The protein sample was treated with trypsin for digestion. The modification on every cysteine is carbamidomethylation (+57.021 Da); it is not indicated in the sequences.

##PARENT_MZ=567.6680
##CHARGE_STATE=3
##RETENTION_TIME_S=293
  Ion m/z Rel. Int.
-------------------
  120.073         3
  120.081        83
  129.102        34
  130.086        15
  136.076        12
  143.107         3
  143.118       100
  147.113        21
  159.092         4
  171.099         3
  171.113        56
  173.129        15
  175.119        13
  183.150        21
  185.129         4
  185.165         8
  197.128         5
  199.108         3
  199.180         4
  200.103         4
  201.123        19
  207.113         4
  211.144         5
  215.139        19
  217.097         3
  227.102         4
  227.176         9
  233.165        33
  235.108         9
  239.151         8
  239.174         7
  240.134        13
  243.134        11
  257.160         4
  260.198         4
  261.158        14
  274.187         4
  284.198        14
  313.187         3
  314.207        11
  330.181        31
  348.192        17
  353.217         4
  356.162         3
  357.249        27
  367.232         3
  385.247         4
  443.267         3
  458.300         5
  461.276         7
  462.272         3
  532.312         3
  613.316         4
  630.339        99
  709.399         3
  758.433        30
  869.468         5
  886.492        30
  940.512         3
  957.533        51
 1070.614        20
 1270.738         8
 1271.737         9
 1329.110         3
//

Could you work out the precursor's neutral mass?
The neutral mass is 1699.982 Da, from (m/z − 1.00728) × 3.

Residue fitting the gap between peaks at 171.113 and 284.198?
The interval measures 113.085 and matches leucine or isoleucine (L/I), residue mass 113.084.

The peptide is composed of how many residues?
It contains 15 residues.

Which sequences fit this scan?
AVIFSLLAQKPCVVR, secure

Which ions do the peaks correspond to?
120.081 [imm. F], 143.118 [a2], 171.113 [b2], 173.129 [internal-SL-CO], 175.119 [y1], 185.129 [internal-LA], 199.180 [internal-LL-CO], 200.103 [internal-AQ], 201.123 [internal-SL], 207.113 [internal-FS-CO], 217.097 [internal-FS-H2O], 227.176 [internal-LL], 233.165 [internal-IF-CO], 235.108 [internal-FS], 257.160 [y2-NH3], 261.158 [internal-IF], 274.187 [y2], 284.198 [b3], 313.187 [internal-LAQ], 314.207 [internal-SLL], 330.181 [internal-IFS-H2O], 348.192 [internal-IFS], 385.247 [internal-SLLA], 461.276 [internal-IFSL], 613.316 [y5-NH3], 630.339 [y5], 709.399 [y12++], 758.433 [y6], 869.468 [y7-NH3], 886.492 [y7], 940.512 [y8-NH3], 957.533 [y8], 1070.614 [y9], 1270.738 [y11], 1271.737 [y11 isotope]